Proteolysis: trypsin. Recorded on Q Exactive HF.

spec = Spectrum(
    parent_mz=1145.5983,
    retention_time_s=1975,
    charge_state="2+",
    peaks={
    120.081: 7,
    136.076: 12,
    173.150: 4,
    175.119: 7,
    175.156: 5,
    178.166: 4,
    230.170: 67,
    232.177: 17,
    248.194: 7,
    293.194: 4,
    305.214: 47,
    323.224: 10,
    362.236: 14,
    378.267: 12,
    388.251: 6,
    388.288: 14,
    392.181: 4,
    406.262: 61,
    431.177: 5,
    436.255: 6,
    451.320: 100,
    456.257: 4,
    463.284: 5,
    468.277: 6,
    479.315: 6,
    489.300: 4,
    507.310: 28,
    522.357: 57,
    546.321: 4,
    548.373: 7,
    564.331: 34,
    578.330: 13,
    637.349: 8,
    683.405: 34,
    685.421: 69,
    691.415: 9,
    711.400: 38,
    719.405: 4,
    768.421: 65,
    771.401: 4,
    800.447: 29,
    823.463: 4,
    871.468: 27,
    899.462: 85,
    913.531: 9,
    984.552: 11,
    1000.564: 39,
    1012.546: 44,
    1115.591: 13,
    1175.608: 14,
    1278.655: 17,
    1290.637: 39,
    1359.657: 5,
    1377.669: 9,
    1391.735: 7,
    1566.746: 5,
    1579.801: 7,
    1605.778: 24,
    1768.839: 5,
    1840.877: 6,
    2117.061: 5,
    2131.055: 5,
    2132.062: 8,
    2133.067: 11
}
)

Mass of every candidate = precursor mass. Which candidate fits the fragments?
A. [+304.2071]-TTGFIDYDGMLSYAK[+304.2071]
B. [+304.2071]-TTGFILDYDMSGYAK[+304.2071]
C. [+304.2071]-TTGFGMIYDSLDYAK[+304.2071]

Candidate C. b and y ions that find a matching peak: 10 for A, 10 for B and 22 for C.

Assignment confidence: 99%
Interpreted peaks: y_1 (451.320); y_2 (522.357); y_3 (685.421); y_4 (800.447); y_5 (913.531); y_6 (1000.564); y_7 (1115.591); y_8 (1278.655); y_9 (1391.735); y_11 (1579.801); b_1 (406.262); b_2 (507.310); b_3 (564.331); b_4 (711.400); b_5 (768.421); b_6 (899.462); b_7 (1012.546); b_8 (1175.608); b_9 (1290.637); b_10 (1377.669); b_12 (1605.778); b_13 (1768.839); b_2-H2O (489.300); b_3-H2O (546.321); b_10-H2O (1359.657); a_1 (378.267); a_2 (479.315); a_4 (683.405); a_6 (871.468); a_7 (984.552); int(IYD) (392.181); int(DSLD) (431.177); Imm-F (120.081); Imm-Y (136.076); cleaved tag (305.214)